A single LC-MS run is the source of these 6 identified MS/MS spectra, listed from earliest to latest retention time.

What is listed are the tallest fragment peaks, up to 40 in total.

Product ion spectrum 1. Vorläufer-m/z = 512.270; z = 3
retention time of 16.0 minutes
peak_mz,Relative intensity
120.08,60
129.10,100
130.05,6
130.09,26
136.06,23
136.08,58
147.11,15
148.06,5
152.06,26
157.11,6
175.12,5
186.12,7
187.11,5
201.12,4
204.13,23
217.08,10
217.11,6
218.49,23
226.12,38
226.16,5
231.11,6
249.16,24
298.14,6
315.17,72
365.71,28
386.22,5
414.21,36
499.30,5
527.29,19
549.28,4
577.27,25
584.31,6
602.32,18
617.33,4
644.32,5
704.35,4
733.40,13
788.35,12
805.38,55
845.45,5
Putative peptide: RQEYIDLRQEGK (prob. 0.99)
Intensity explained: 62%
Ion assignments: 129.10 -> y1-H2O | 130.09 -> y1-NH3 | 136.08 -> immonium Y | 147.11 -> y1 | 186.12 -> y2-H2O | 187.11 -> y2-NH3 | 204.13 -> y2 | 315.17 -> y3-H2O | 365.71 -> y6++ | 386.22 -> a3 | 414.21 -> b3 | 527.29 -> internal LRQE | 549.28 -> a4 | 577.27 -> b4 | 617.33 -> y5 | 788.35 -> b6-NH3 | 805.38 -> b6 | 845.45 -> y7

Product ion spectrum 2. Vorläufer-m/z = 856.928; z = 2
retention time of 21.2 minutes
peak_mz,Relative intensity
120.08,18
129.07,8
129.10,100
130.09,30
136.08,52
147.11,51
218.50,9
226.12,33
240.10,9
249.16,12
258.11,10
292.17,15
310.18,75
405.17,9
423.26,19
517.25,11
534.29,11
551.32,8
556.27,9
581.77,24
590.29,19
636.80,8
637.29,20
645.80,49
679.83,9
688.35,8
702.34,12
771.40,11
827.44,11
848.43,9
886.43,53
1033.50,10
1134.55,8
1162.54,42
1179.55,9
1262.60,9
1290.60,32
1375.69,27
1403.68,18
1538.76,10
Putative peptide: KVEREEDFEQLYK (prob. 0.99)
Intensity explained: 84%
Ion assignments: 120.08 -> immonium F | 129.10 -> y1-H2O | 130.09 -> y1-NH3 | 136.08 -> immonium Y | 147.11 -> y1 | 240.10 -> internal EQ-H2O | 258.11 -> internal EQ | 292.17 -> y2-H2O | 310.18 -> y2 | 423.26 -> y3 | 517.25 -> b8++ | 534.29 -> y4-NH3 | 551.32 -> y4 | 581.77 -> b9++ | 636.80 -> b10-H2O++ | 637.29 -> b10-NH3++ | 645.80 -> b10++ | 702.34 -> b11++ | 771.40 -> b6 | 827.44 -> y6 | 886.43 -> b7 | 1033.50 -> b8 | 1134.55 -> a9 | 1162.54 -> b9 | 1262.60 -> a10 | 1290.60 -> b10 | 1375.69 -> a11 | 1403.68 -> b11

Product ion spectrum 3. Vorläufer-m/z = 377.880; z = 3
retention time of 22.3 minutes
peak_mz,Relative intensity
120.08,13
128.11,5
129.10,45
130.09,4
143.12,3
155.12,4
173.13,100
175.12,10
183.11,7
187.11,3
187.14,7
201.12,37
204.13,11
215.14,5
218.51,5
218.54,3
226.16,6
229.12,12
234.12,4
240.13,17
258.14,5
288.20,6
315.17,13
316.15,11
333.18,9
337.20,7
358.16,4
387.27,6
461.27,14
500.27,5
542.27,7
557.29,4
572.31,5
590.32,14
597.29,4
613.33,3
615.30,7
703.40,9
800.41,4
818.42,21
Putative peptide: LSLDLEKEGK (prob. 0.99)
Intensity explained: 76%
Ion assignments: 129.10 -> y1-H2O | 130.09 -> y1-NH3 | 173.13 -> a2 | 183.11 -> b2-H2O | 187.11 -> y2-NH3 | 201.12 -> b2 | 204.13 -> y2 | 229.12 -> internal LD | 240.13 -> internal EK-H2O | 258.14 -> internal EK | 315.17 -> y3-H2O | 316.15 -> y3-NH3 | 333.18 -> y3 | 358.16 -> internal DLE | 461.27 -> y4 | 500.27 -> internal LEKE | 572.31 -> y5-H2O | 590.32 -> y5 | 703.40 -> y6 | 800.41 -> y7-H2O | 818.42 -> y7

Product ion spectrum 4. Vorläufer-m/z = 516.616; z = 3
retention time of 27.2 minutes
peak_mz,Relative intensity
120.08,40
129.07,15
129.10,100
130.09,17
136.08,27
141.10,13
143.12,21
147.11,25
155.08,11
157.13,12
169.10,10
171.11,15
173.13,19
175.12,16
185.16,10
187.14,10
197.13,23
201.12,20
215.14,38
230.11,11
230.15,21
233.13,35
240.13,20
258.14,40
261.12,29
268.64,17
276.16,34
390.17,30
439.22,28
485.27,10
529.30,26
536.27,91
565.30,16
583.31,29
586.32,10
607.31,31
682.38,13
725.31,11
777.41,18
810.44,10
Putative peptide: EITKEVAGLAPYEK (prob. 0.90)
Intensity explained: 73%
Ion assignments: 129.07 -> internal AG | 129.10 -> y1-H2O | 130.09 -> y1-NH3 | 136.08 -> immonium Y | 141.10 -> internal AP-CO | 143.12 -> internal VA-CO | 147.11 -> y1 | 169.10 -> internal AP | 171.11 -> internal VA | 215.14 -> a2 | 230.15 -> internal TK | 233.13 -> internal PY-CO | 258.14 -> y2-H2O | 261.12 -> internal PY | 268.64 -> y4++ | 276.16 -> y2 | 390.17 -> internal PYE | 439.22 -> y3 | 536.27 -> y4 | 583.31 -> b5-H2O | 607.31 -> y5 | 682.38 -> b6-H2O | 777.41 -> y7 | 810.44 -> b8-H2O

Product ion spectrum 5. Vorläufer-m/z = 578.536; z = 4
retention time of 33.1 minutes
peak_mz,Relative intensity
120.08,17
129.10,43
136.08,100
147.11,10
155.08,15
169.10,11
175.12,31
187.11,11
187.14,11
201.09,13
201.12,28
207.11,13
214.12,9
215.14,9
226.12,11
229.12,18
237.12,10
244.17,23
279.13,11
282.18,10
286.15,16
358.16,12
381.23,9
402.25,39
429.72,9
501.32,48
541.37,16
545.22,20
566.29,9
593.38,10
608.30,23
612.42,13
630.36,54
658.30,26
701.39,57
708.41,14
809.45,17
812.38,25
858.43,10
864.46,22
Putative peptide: NKKGESVDLEDMTYAEVVQR (prob. 0.90)
Intensity explained: 60%
Ion assignments: 136.08 -> immonium Y | 169.10 -> internal SV-H2O | 175.12 -> y1 | 187.11 -> internal SV | 201.09 -> internal AE | 201.12 -> internal DL-CO | 226.12 -> b2-NH3 | 229.12 -> internal DL | 286.15 -> y2-NH3 | 358.16 -> internal DLE | 402.25 -> y3 | 429.72 -> b8++ | 501.32 -> y4 | 608.30 -> b11++ | 630.36 -> y5 | 701.39 -> y6 | 858.43 -> b8 | 864.46 -> y7
Likely interfering peptide: KGDEDIPGLTDIVHPK/3 at m/z 578.64, with 147.11 -> y1 | 244.17 -> y2 | 381.23 -> y3 | 545.22 -> b5 | 658.30 -> b6 | 708.41 -> y6 | 809.45 -> y7 | 812.38 -> b8

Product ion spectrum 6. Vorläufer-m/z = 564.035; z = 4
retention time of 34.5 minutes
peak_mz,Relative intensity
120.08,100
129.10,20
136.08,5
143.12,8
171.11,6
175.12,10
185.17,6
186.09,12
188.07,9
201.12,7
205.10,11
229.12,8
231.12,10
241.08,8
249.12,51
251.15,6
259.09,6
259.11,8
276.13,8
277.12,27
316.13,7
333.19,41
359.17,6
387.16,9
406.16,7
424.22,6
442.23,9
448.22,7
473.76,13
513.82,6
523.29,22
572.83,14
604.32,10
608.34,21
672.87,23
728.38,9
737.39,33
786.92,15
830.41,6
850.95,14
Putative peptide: FEEFGAVEEAVVVKDRDTGR (prob. 0.99)
Intensity explained: 84%
Ion assignments: 120.08 -> immonium F | 143.12 -> internal AV-CO | 171.11 -> internal AV | 175.12 -> y1 | 201.12 -> internal VE-CO | 205.10 -> internal FG | 229.12 -> internal VE | 241.08 -> internal EE-H2O | 249.12 -> a2 | 259.09 -> internal EE | 259.11 -> b2-H2O | 276.13 -> internal FGA | 277.12 -> b2 | 333.19 -> y3 | 387.16 -> internal DRD | 406.16 -> b3 | 424.22 -> y7++ | 448.22 -> y4 | 473.76 -> y8++ | 523.29 -> y9++ | 572.83 -> y10++ | 604.32 -> y5 | 608.34 -> y11++ | 672.87 -> y12++ | 728.38 -> y13-H2O++ | 737.39 -> y13++ | 786.92 -> y14++ | 830.41 -> y7-NH3 | 850.95 -> y16++

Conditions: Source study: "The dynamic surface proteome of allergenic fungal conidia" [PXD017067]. The protein sample was treated with trypsin for digestion. These spectra were measured on Q Exactive.